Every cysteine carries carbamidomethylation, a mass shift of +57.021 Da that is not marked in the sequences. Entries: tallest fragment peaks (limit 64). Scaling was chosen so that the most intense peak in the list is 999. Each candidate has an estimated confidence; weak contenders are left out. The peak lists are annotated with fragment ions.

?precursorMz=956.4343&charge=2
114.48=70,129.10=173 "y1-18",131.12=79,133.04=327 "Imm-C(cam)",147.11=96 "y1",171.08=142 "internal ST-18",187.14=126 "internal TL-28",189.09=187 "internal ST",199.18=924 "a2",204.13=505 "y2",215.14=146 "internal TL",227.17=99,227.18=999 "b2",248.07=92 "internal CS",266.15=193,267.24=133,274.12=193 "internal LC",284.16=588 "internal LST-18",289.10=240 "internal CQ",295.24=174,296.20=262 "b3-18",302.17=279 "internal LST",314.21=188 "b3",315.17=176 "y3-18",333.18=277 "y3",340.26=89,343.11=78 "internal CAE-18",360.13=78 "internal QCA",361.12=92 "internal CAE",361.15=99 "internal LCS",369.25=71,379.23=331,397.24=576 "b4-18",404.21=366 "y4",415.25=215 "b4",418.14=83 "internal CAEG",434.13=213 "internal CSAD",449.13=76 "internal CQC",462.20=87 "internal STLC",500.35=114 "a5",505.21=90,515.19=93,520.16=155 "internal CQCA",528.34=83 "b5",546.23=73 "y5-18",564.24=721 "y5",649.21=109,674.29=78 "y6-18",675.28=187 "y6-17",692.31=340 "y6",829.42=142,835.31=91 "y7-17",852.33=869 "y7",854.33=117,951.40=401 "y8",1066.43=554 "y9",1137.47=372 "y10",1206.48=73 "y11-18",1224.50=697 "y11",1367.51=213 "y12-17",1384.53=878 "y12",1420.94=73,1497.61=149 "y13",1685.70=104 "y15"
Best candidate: LLSTLCSADVCQCAEGK (0.99)
Mass error: +0.2 ppm
Bond coverage: 15 of 16
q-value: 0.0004
Neutral mass: 1910.854 Da
Order not shown by the fragments: none

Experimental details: Enzyme used for proteolysis: trypsin. Instrument for these spectra: Q Exactive.